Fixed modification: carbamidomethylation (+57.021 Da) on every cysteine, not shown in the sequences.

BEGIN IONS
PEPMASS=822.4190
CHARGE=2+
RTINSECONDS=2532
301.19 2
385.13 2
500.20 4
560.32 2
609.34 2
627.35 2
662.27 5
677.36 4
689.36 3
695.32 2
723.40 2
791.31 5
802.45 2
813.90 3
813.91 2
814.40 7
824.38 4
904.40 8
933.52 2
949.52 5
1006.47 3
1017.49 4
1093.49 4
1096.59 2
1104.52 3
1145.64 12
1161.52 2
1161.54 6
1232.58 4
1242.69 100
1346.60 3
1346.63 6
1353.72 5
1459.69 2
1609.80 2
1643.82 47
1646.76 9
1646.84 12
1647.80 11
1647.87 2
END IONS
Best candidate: LAINAGSILEDENQ(deam)R (more likely than not) or LAINAGSILEDEN(deam)QR (less likely)
Positional isomers that this scan does not fully resolve.
Neutral mass: 1642.823 Da
Ions assigned for the first candidate: 662.27 is y5, 791.31 is y6, 904.40 is y7, 1017.49 is y8, 1104.52 is y9, 1161.54 is y10, 1232.58 is y11, 1346.63 is y12, 1459.69 is y13, 627.35 is b7, 609.34 is b7-H2O, 723.40 is b8-NH3, 813.90 is parent-NH3 2+, 1643.82 is parent

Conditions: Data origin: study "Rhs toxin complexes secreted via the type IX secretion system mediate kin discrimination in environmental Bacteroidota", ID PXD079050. Sample from Chryseobacterium nematophagum. Conditions of this sample: material: culture supernatant (secreted proteins); time: overnight culture; extract: TCA precipitation. Proteolysis was carried out with trypsin. Source instrument: timsTOF HT.